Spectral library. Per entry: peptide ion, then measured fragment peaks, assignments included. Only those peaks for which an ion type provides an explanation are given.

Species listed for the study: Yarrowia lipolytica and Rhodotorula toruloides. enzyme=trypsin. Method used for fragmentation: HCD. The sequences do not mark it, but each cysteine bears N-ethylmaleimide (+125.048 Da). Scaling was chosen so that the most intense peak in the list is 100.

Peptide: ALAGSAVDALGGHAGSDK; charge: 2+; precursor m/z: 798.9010
129.101[4.8][y1-H2O] 147.111[4.0][y1] 157.132[25.6][a2] 185.127[25.5][b2] 256.164[7.1][b3] 287.135[6.6][internal AGSA] 313.186[5.8][b4] 372.224[7.5][a5]
382.207[8.1][b5-H2O] 400.217[12.3][b5] 406.192[8.1][y4] 453.244[15.2][b6-H2O] 471.254[14.2][b6] 477.229[13.5][y5] 552.314[5.8][b7-H2O] 570.322[12.7][b7]
599.296[10.5][y13++] 614.293[5.4][y6] 642.808[7.3][y14++] 671.318[30.2][y7] 685.354[10.9][b8] 697.833[10.6][y16-H2O++] 706.841[64.0][y16++] 728.331[66.0][y8]
756.394[5.9][b9] 763.385[7.9][y17++] 789.892[22.7][prec-H2O++] 841.414[35.7][y9] 912.454[43.9][y10] 1027.478[100.0][y11] 1120.583[7.8][b13] 1126.546[69.5][y12]
1191.605[7.2][b14] 1197.585[30.7][y13] 1284.610[21.1][y14] 1341.634[28.9][y15] 1412.672[23.8][y16]
Conf.: very strong

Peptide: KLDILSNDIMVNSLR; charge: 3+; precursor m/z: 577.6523
175.118[4.3][y1] 201.122[2.2][internal LS] 202.081[2.1][internal SN] 203.120[4.5][internal MV-CO] 230.076[2.5][internal ND] 231.116[1.8][internal MV] 242.186[1.1][b2] 286.162[1.1][y5-NH3++]
288.202[1.5][y2] 294.675[2.2][y5++] 317.108[6.7][internal SND] 342.203[1.6][internal LDI] 357.214[2.3][b3] 360.197[4.0][y6++] 375.234[5.9][y3] 430.193[4.1][internal LSND]
441.731[1.3][b8-NH3++] 442.303[1.4][a4] 450.245[7.4][b8++] 470.297[7.4][b4] 472.250[3.6][y4-NH3] 489.278[36.4][y4] 555.387[2.6][a5] 571.321[2.9][y5-NH3]
583.381[13.6][b5] 588.346[51.1][y5] 652.398[1.3][b6-H2O] 670.413[4.7][b6] 702.361[4.0][y6-NH3] 719.387[100.0][y6] 784.453[3.8][b7] 832.470[6.5][y7]
881.468[2.4][b8-H2O] 882.452[3.5][b8-NH3] 899.482[78.4][b8] 947.503[2.6][y8] 984.567[2.3][a9] 994.559[1.7][b9-H2O] 995.539[4.0][b9-NH3] 1012.566[25.5][b9]
1125.604[1.1][b10-H2O] 1126.581[1.6][b10-NH3] 1143.606[10.9][b10]
Conf.: very strong

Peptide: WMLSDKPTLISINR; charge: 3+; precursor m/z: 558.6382
159.090[28.4][imm(W)] 175.118[3.3][y1] 201.122[4.9][internal LS] 244.128[8.2][internal DK] 289.160[3.6][y2] 290.131[28.7][a2] 301.683[3.1][y5++] 313.149[3.4][internal SDK-H2O]
318.126[15.0][b2] 331.160[4.3][internal SDK] 402.246[5.2][y3] 444.243[4.4][internal LSDK] 457.276[5.2][y8++] 489.277[40.8][y4] 521.324[12.5][y9++] 552.963[27.1][prec-NH3+++]
578.836[3.7][y10++] 602.361[22.7][y5] 622.353[29.6][y11++] 669.889[9.1][y12-H2O++] 678.895[100.0][y12++] 715.443[7.6][y6] 744.415[55.0][y13++] 816.491[6.7][y7]
913.544[72.7][y8] 942.440[3.1][b8-NH3] 1055.518[5.2][b9-NH3] 1072.545[5.2][b9] 1243.699[2.7][y11]
Conf.: very strong